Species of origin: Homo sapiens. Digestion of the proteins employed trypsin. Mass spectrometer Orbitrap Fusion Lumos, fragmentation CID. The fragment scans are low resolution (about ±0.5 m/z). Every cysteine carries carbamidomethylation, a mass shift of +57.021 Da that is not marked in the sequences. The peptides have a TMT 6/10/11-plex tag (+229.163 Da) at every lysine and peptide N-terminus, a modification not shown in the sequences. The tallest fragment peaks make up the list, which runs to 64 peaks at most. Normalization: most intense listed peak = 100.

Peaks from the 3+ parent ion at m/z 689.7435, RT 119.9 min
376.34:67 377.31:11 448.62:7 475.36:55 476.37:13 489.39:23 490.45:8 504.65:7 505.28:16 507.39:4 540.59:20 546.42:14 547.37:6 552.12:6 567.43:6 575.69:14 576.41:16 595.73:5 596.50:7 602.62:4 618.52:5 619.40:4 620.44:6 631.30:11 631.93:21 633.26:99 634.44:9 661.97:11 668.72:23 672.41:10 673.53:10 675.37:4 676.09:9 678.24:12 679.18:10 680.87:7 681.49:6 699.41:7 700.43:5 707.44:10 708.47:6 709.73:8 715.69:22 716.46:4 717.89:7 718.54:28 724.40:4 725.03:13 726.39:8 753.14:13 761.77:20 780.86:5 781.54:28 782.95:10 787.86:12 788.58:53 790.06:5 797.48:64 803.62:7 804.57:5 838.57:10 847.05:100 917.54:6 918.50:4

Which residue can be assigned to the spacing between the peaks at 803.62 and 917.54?
The gap amounts to 113.92; the matching residue is asparagine (N) at residue mass 114.04.

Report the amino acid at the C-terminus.
Lysine (K).

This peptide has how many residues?
16 amino acid residues.

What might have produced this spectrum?
GQHFPVIAANLGSAVK, almost certain, 99%

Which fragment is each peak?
{"376.34": "y1", "377.31": "y1+i", "475.36": "y2", "476.37": "y2+i", "540.59": "b8²⁺", "546.42": "y3", "547.37": "y3+i", "633.26": "y4 or b10²⁺", "672.41": "y5-H2O", "699.41": "b4", "717.89": "b12²⁺", "761.77": "b13²⁺", "803.62": "y6", "804.57": "y6+i", "917.54": "y7"}